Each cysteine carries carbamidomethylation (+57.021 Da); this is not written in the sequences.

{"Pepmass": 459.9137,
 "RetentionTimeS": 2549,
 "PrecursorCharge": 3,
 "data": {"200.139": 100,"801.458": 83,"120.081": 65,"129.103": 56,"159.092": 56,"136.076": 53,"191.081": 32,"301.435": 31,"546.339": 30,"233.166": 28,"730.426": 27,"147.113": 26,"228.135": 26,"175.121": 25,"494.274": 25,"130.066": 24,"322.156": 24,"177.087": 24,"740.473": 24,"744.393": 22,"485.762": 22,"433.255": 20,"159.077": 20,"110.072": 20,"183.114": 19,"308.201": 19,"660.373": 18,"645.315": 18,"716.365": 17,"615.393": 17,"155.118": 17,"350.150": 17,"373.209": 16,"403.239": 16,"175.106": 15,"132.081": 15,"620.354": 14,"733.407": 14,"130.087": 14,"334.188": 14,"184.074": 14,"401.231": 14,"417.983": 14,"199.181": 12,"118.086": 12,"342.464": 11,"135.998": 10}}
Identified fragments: immonium Y 136.08; immonium W 159.09; y_1 175.12; a_2 200.14; b_2 228.14; y_5++ 308.20; y_7++ 401.23; y_8-NH3++ 485.76; y_8++ 494.27; y_5 615.39; y_6 730.43; y_7 801.46
Best candidate: NLYWADAQLKR, probability 99%
Calculated monoisotopic mass: 1376.7201 Da
Explained intensity: 38%
Bonds covered: 6 of 10
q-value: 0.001
Source protein: Low-density lipoprotein receptor-related protein 2 (lrp2b, A0A8M9Q8X3)
Organism: Danio rerio
Order not fixed by the main ion series: N1-L2, A7-K10

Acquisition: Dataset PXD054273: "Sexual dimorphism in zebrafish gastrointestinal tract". The sample was prepared from Danio rerio. Recorded for this sample: material: gastrointestinal tract. Digestion protease: trypsin. Mass spectrometer: Q Exactive HF. Fragmentation method: HCD.